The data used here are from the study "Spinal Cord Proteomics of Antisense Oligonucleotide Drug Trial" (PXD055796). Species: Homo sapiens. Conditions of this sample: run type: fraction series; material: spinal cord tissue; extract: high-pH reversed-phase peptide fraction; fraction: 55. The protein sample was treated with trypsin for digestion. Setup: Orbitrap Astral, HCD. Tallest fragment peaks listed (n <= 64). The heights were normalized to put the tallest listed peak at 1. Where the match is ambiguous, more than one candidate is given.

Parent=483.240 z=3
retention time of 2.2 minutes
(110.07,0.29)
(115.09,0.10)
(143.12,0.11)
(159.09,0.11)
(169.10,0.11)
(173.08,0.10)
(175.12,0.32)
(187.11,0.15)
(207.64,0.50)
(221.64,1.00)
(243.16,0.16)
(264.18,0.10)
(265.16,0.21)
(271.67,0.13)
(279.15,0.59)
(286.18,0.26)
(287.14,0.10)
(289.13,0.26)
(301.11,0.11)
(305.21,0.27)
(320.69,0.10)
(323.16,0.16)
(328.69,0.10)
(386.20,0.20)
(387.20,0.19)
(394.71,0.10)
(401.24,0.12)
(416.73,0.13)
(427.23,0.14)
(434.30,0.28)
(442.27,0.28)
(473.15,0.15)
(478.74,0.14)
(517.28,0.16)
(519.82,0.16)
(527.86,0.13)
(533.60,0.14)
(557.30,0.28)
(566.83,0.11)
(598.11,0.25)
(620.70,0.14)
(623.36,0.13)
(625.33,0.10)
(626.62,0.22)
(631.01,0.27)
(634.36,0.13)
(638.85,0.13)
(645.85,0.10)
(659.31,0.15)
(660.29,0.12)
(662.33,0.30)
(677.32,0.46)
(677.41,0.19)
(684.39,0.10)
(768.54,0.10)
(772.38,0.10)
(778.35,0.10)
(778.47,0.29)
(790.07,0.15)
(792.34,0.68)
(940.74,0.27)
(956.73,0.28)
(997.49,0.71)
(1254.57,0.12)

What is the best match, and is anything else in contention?
(tmtpro)-HDVDQGWMR
Conf.: 99%
Other contenders: none

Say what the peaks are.
- Imm-H, 110.07
- Imm-W, 159.09
- y1, 175.12
- b1++, 221.64
- b2++, 279.15
- y2-NH3, 289.13
- internal DQG, 301.11
- whole tag, 305.21
- b3++, 328.69
- b4++, 386.20
- b1, 442.27
- b6++, 478.74
- b2, 557.30
- y5-NH3, 660.29
- y5, 677.32
- y6, 792.34

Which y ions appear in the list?
y1, y5 and y6.

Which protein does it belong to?
Chitinase domain-containing protein 1 (CHID1, Q9BWS9), residues 127 to 135.

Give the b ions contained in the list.
b1, b2, b3, b4 and b6.